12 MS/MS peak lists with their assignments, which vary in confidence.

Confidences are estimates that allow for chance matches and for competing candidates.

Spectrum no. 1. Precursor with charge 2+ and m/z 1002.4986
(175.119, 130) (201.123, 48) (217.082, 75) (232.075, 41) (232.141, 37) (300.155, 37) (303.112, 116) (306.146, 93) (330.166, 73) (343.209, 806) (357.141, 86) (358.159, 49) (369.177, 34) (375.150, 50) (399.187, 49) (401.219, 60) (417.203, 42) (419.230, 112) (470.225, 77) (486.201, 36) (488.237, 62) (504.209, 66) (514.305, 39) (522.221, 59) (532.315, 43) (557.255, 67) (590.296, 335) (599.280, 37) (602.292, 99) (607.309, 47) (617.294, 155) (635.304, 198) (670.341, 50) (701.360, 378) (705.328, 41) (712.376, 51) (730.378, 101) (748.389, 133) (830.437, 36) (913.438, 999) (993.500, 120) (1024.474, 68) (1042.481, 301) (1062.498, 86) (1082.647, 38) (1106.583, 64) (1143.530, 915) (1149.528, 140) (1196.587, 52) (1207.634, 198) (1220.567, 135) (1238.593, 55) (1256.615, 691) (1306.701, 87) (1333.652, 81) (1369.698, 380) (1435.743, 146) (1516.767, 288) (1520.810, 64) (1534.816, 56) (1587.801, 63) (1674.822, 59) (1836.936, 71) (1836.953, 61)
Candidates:
1. TDISAFLLTEPDVGSDPAR	0.99
Fragment ions: y9 913.438; y11 1143.530; y3 343.209; y12 1256.615; y13 1369.698; y7 701.360; y10 1042.481; y14 1516.767; b6 635.304; b6-H2O 617.294; b7 748.389; y1 175.119; parent-H2O²⁺ 993.500; int ISAF 419.230; b7-H2O 730.378; y6 602.292; int SAF 306.146; int GSDP 357.141; b5-H2O 470.225; b2 217.082; b3 330.166; y10-H2O 1024.474; y15 1587.801; b5 488.237; y16 1674.822; y12-H2O 1238.593; b4-H2O 399.187; int IS 201.123; a6 607.309; b4 417.203; int PDVG 369.177

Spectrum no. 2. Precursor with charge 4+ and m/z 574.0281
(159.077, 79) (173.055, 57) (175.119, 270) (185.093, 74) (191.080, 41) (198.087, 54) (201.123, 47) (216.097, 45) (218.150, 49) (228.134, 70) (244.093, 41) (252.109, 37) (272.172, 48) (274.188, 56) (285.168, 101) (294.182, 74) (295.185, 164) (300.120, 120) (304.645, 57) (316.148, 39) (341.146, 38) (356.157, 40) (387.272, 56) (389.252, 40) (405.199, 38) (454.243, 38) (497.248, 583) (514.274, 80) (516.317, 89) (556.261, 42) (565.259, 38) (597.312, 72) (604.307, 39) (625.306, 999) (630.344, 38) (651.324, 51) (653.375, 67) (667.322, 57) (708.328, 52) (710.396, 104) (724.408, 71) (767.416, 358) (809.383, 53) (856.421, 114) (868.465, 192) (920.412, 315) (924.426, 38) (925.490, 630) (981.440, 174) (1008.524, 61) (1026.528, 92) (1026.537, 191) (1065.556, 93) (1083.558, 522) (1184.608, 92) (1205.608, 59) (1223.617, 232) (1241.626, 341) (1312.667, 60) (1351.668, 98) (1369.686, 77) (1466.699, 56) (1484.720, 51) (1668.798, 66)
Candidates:
1. AGRPDQPSDGAGTGTGTGGHEIVR	0.99
Fragment ions: b6 625.306; y9 925.490; b5 497.248; y11 1083.558; y7 767.416; y13 1241.626; y1 175.119; y13-H2O 1223.617; y8 868.465; b10 981.440; int PSD 300.120; y6 710.396; b3 285.168; y15-H2O 1351.668; y11-H2O 1065.556; y12 1184.608; y10 1026.528; y4 516.317; int GT 159.077; y15 1369.686; int PS 185.093; a6 597.312; y5 653.375; y18 1668.798; y10-H2O 1008.524; y14 1312.667; int DG 173.055; b6-NH3²⁺ 304.645; y2 274.188; y3 387.272; y16-H2O 1466.699; int GTG-H2O 198.087; y16 1484.720; int GTG 216.097; int DQ 244.093; y9-H2O²⁺ 454.243; b8²⁺ 405.199; b9 924.426; int PDQ 341.146; int GGH 252.109

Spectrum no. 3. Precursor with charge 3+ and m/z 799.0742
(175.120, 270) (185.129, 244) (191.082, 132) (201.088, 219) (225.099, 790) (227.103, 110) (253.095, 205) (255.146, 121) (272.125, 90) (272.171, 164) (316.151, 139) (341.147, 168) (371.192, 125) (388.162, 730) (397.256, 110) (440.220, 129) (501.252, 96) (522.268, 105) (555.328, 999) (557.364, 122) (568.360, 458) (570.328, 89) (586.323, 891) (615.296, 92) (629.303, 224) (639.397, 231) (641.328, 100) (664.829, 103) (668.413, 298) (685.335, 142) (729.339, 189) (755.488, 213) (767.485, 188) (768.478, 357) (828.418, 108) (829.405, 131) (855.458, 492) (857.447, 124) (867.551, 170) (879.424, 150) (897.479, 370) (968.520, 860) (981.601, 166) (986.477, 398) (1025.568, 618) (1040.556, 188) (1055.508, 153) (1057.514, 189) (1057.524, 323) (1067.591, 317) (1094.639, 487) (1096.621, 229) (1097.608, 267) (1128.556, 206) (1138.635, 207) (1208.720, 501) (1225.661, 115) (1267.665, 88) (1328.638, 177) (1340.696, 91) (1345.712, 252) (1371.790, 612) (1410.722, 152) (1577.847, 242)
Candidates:
1. KAEAAVDTAEAAEAVAEEAPAKPR	0.99
Fragment ions: y9 968.520; y5 568.360; b10 986.477; y8 897.479; y10 1067.591; y1 175.120; y6 639.397; b13²⁺ 629.303; y11 1138.635; b12 1128.556; b11 1057.514; b14 1328.638; y2 272.171; int VDT 316.151; int EAAV 371.192; b9 857.447; y2-NH3 255.146; b14²⁺ 664.829; int AEA 272.125; b6 570.328; y12 1267.665

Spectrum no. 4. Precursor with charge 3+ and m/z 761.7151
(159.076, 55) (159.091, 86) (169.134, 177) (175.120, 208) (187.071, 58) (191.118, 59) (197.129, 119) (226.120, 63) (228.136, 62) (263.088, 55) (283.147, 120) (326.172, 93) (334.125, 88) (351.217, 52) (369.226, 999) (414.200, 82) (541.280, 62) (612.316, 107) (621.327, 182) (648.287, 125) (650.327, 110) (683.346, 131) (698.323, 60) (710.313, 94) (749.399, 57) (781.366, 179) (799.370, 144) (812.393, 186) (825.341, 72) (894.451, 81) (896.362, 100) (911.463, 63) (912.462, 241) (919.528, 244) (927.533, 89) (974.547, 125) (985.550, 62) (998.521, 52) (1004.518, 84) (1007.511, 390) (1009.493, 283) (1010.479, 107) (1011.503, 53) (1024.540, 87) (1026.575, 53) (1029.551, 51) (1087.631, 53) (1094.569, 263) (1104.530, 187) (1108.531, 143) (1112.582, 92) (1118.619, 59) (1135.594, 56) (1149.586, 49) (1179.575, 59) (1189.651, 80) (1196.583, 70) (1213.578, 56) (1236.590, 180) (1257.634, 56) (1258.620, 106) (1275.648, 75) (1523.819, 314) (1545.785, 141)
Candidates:
1. TAHGPYATLLSYPVEAAGDPPR	0.99
Fragment ions: y3 369.226; b11-H2O 1094.569; b9 912.462; y1 175.120; y8 812.393; b8-H2O 781.366; int PV-CO 169.134; b8 799.370; y7 683.346; int PV 197.129; y6 612.316; y12 1258.620; int PVE 326.172; b11 1112.582; b9-H2O 894.451; b12 1275.648; y9 911.463; y5 541.280; b7 698.323; b12-H2O 1257.634; y3-H2O 351.217

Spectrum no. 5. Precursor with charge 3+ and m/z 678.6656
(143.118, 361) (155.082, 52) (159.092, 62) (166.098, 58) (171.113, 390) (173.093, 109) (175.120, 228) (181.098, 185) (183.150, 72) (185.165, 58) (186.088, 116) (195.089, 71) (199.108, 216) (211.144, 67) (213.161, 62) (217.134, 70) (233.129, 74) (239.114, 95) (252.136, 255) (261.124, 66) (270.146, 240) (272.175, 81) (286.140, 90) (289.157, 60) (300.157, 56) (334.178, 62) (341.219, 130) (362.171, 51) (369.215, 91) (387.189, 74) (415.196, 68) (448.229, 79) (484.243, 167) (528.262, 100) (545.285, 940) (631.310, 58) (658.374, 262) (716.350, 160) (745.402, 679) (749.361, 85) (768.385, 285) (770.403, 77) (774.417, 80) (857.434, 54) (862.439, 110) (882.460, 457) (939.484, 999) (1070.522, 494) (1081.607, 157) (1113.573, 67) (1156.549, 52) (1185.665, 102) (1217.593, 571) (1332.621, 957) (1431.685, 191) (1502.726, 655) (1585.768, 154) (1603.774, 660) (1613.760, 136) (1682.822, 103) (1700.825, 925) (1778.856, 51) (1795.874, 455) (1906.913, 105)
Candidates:
1. GLYPTAVDFMGHSLPSWR	0.99
Fragment ions: y8 939.484; y11 1332.621; y4 545.285; y15 1700.825; y6 745.402; y14 1603.774; y13 1502.726; y10 1217.593; y9 1070.522; y7 882.460; b2 171.113; a2 143.118; y5 658.374; int PTA-H2O 252.136; int PTA 270.146; y1 175.120; int PT 199.108; y12 1431.685; int PT-H2O 181.098; int PTAVD 484.243; y12²⁺ 716.350; y14-H2O 1585.768; int TA 173.093; y15-H2O 1682.822; y4-NH3 528.262; int PTAV 369.215; int AVD 286.140; y3 448.229; int TAVD 387.189; int YP-CO 233.129; int LP-CO 183.150; int GH 195.089; int LP 211.144; int YP 261.124; b3 334.178; W immonium 159.092; int PTAVDF 631.310; int TA-H2O 155.082; int YPT 362.171

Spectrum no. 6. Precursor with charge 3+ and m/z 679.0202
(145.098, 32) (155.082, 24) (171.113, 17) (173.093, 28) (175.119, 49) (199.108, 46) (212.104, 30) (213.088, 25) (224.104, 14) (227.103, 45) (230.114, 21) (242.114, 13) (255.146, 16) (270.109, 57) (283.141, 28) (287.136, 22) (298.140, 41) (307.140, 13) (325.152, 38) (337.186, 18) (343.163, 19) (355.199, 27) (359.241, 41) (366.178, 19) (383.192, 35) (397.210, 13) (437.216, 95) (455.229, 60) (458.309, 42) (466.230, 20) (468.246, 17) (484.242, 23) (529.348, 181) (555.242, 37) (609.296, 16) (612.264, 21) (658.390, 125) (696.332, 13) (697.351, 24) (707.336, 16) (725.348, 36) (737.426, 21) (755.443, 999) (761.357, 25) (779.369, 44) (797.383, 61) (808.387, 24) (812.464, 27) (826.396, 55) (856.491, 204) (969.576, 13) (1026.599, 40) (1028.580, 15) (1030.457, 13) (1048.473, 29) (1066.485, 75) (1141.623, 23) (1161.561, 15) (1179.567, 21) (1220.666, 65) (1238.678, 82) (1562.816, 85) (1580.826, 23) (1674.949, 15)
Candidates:
1. TAGGPAPGSTPDGLTPEAVAIR	0.99
Fragment ions: y7 755.443; y8 856.491; y5 529.348; y6 658.390; b6-H2O 437.216; y16-H2O 1562.816; y12 1238.678; b13 1066.485; y12-H2O 1220.666; b10 797.383; b6 455.229; int PDG 270.109; y1 175.119; int TP 199.108; int PE 227.103; b10-H2O 779.369; y4 458.309; int PEA 298.140; y3 359.241; y10 1026.599; int PGSTPD 555.242; int PDGL 383.192; a2 145.098; b3-H2O 212.104; b13-H2O 1048.473; int AGGP 283.141; b2 173.093; int PD 213.088; b2-H2O 155.082; y11 1141.623; int PDGLT 484.242; y16 1580.826; b4 287.136; b3 230.114; y7-H2O 737.426; b14 1179.567; int PGST 343.163; b5-H2O 366.178; int GL 171.113; int PEAVA 468.246; b8 609.296; b14-H2O 1161.561; int PGS-H2O 224.104; int PGS 242.114; b9 696.332; int PEAV 397.210; y9 969.576

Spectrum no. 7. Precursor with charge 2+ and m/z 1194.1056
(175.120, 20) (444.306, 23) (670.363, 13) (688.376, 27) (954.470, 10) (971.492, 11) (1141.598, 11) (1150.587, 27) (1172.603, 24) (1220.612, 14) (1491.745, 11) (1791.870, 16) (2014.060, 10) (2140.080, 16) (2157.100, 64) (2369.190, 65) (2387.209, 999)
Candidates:
1. MVPSSLGVSQYAPVPADEDLRR	0.90
Fragment ions: parent 2387.209; y20 2157.100; y10-NH3 1150.587; y5 688.376; y3 444.306; y1 175.120; y20-NH3 2140.080; b12 1220.612; y5-H2O 670.363; y8 971.492; y8-NH3 954.470

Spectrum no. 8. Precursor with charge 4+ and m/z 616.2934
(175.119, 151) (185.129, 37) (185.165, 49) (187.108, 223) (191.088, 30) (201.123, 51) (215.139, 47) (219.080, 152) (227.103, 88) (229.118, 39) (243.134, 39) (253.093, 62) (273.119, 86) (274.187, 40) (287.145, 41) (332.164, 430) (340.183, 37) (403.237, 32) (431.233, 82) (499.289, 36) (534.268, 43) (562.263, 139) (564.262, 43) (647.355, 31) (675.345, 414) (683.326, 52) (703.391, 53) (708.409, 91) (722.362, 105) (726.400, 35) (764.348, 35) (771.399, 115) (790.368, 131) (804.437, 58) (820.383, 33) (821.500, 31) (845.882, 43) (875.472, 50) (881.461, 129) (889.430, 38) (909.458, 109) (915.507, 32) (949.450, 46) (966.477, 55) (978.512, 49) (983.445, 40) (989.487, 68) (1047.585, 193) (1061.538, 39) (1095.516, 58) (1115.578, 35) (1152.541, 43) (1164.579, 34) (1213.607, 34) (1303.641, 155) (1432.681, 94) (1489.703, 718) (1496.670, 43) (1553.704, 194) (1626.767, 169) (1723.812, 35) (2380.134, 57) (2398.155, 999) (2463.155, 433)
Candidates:
1. FREELPHGEGM(ox)GPMRPYGVMR	0.50
2. FREELPHGEGMGPM(ox)RPYGVMR	0.35
The peaks do not settle the modification site.
Fragment ions (first sequence): y14-CH4SO 1489.703; b5 675.345; y14 1553.704; y15-CH4SO 1626.767; y12-CH4SO 1303.641; y1 175.119; b4 562.263; a7 881.461; b7 909.458; y6 722.362; y13-CH4SO 1432.681; b4-NH3²⁺ 273.119; b9 1095.516; b8 966.477; b8-NH3 949.450; y15²⁺ 845.882; y15³⁺ 564.262; a4 534.268; b10 1152.541; y13 1496.670; b2-NH3 287.145; y16-CH4SO 1723.812

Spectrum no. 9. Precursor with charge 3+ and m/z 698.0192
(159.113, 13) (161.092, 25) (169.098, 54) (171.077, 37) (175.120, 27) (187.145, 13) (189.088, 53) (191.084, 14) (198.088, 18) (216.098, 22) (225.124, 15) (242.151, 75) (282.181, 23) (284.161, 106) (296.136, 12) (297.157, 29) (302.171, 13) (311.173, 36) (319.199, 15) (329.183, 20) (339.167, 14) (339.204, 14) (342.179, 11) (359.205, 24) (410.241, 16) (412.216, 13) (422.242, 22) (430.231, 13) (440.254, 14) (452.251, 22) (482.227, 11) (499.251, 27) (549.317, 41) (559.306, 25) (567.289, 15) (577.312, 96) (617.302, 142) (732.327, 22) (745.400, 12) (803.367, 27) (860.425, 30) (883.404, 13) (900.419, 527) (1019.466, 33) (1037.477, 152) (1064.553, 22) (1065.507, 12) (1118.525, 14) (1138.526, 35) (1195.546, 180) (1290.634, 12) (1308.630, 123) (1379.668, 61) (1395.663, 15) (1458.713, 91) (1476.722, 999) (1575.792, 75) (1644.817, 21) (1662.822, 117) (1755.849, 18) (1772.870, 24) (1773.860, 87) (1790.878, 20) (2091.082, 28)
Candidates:
1. STLQSVPALGTHPADGSNPSR	0.99
Fragment ions: y15 1476.722; y9 900.419; y12 1195.546; y10 1037.477; y6 617.302; y13 1308.630; y17 1662.822; b3-H2O 284.161; int PALGTH 577.312; b15-NH3 1458.713; y18-NH3 1773.860; y16 1575.792; int LQ 242.151; y14 1379.668; int PA 169.098; b2 189.088; b2-H2O 171.077; int LQS-H2O 311.173; y11 1138.526; y10-H2O 1019.466; b5-H2O 499.251; y8 803.367; y1 175.120; a2 161.092; y3 359.205; y18-H2O 1772.870; int PAL 282.181; y7 732.327; int QS 216.098; y17-H2O 1644.817; y18 1790.878; int LQS 329.183; int QS-H2O 198.088; int PALGT 440.254; int PALG 339.204; b4 430.231; b4-H2O 412.216; b3 302.171; int GTH 296.136; y3-NH3 342.179

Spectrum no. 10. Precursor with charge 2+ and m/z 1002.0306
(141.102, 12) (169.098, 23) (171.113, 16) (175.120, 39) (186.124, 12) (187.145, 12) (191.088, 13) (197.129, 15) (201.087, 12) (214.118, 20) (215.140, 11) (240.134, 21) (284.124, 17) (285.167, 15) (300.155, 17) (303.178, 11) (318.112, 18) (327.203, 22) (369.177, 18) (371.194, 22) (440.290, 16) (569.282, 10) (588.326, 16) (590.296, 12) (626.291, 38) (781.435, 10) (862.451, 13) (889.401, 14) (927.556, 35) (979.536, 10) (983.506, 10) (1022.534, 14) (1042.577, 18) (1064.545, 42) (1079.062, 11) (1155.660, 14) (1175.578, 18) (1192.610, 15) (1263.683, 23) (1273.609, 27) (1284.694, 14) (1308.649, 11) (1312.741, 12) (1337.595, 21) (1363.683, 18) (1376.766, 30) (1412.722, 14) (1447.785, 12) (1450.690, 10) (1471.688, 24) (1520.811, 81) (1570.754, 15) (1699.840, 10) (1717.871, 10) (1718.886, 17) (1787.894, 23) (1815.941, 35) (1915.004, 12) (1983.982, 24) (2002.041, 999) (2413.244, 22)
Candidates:
1. NVILLIGDGM(ox)GDSEITLAR	0.85
2. AGRPEDIAATVAFLASEGAR isolated at M+1	0.05
Another sequence also explains some of the peaks.
Fragment ions (first sequence): y1 175.120; y13-CH4SO 1273.609; b3 327.203; y13 1337.595; b2 214.118; b10 1042.577; b4 440.290; a2 186.124; y14 1450.690

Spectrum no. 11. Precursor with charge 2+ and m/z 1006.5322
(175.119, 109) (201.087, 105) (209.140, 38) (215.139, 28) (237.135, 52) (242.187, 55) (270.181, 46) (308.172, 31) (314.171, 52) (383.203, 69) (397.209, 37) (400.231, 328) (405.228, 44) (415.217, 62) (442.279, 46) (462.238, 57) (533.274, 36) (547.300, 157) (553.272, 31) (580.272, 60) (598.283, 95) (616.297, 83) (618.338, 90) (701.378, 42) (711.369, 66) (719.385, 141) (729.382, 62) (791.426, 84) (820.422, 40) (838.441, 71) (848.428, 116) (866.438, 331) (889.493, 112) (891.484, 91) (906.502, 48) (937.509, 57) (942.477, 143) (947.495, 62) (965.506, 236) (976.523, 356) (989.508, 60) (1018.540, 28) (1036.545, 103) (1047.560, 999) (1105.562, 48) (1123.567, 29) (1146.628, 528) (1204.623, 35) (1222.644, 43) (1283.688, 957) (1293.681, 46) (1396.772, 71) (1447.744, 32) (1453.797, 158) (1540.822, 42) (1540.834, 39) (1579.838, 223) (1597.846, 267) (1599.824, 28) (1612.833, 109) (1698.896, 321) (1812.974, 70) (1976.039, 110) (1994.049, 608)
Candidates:
1. EALTGSGIHVASVATAFPAGR	0.99
Fragment ions: y11 1047.560; y13 1283.688; y12 1146.628; y10 976.523; b9 866.438; y4 400.231; y18 1698.896; y17 1597.846; b10 965.506; y17-H2O 1579.838; y15 1453.797; y5 547.300; y7 719.385; b9-H2O 848.428; y9 889.493; b17 1612.833; y1 175.119; b2 201.087; b11 1036.545; b7-H2O 598.283; y6 618.338; b7 616.297; y14 1396.772; a9 838.441; y4-NH3 383.203; b8-H2O 711.369; b10-H2O 947.495; b8 729.382; b4 415.217; a10 937.509; int HV 237.135; b3 314.171; b12-H2O 1105.562; y19²⁺ 906.502; b14 1293.681; b13 1222.644; y7-H2O 701.378; y16 1540.822; int HV-CO 209.140; b4-H2O 397.209; b13-H2O 1204.623; b16-H2O 1447.744; int GIH 308.172; b12 1123.567; int LT 215.139; b11-H2O 1018.540

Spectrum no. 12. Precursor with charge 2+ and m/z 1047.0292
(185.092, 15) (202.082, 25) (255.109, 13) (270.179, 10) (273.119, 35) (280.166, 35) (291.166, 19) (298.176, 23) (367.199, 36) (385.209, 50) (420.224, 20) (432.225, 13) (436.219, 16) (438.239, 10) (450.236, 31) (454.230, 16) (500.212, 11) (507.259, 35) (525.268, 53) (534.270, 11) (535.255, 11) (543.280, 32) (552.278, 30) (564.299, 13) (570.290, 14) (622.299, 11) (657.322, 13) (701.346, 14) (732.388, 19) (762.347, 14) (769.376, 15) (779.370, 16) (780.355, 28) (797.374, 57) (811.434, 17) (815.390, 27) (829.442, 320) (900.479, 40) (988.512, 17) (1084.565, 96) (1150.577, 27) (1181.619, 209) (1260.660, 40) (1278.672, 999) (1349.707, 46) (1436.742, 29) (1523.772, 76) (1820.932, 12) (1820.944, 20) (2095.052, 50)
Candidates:
1. NSAPSISSAPPPSAPPASSVSGK	0.99
Fragment ions: y14 1278.672; y9 829.442; y13 1181.619; y12 1084.565; y17 1523.772; b9-H2O 797.374; int PSIS 385.209; y15 1349.707; y10 900.479; y14-H2O 1260.660; b3 273.119; int PSI-H2O 280.166; int PSISSA 543.280; int PPPSA 450.236; b6-H2O 552.278; y16 1436.742; b9 815.390; b2 202.082; int PSI 298.176; y20 1820.944; y8 732.388; y3 291.166; y9-H2O 811.434; int PS 185.092; b6 570.290; b3-H2O 255.109; y6 564.299; b7 657.322; y12-NH3²⁺ 534.270

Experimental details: Taxonomy: Streptomyces rimosus subsp. rimosus. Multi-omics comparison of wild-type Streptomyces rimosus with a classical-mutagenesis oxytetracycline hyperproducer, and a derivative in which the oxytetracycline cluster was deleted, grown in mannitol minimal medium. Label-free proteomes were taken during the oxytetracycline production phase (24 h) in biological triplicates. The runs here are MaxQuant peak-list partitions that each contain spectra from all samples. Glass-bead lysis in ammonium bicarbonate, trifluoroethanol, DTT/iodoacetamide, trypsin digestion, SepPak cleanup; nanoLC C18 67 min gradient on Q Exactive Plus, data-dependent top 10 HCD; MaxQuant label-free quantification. Protease: trypsin. Charge deconvolution was applied to those fragments whose charge was readable.